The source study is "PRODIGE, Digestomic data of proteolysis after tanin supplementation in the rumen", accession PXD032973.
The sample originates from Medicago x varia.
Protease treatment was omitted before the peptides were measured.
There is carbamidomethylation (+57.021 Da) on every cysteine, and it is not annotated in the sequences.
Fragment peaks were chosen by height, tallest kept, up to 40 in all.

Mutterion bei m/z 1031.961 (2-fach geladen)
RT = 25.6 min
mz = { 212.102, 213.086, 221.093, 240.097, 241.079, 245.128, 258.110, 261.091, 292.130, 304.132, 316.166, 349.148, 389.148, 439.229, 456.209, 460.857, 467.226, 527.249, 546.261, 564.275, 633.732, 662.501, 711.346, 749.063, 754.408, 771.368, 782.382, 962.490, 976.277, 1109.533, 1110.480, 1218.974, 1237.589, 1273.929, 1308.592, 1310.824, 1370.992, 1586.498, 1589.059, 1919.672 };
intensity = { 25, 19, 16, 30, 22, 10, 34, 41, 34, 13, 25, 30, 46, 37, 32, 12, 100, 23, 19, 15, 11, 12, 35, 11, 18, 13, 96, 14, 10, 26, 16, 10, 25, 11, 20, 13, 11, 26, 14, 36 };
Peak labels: 467.226 = b4+; 564.275 = b5+ +P; 711.346 = b6+ +F; 782.382 = b7+ +A; 1109.533 = b10+ +PTE; 1237.589 = b11+ +Q; 261.091 = y2-H2O+; 389.148 = y3-H2O+; 546.261 = b5-H2O+; 439.229 = a4+; 221.093 = internal GY; 240.097 = internal EQ-H2O; 245.128 = internal PF; 258.110 = internal EQ; 292.130 = internal YQ; 316.166 = internal PFA; 349.148 = internal QGY; 456.209 = internal PTEQ; 527.249 = internal PTEQA
Sequence: TDIHPFAPTEQAQGYQEM
Confidence: fairly high, 90%
PTMs: none
Formula: C90H131N23O31S
Calculated mass: 2061.9102 Da
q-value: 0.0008
Measured neutral mass: 2061.907 Da
Order not fixed by the main ion series: T1-H4, P8-E10, A12-M18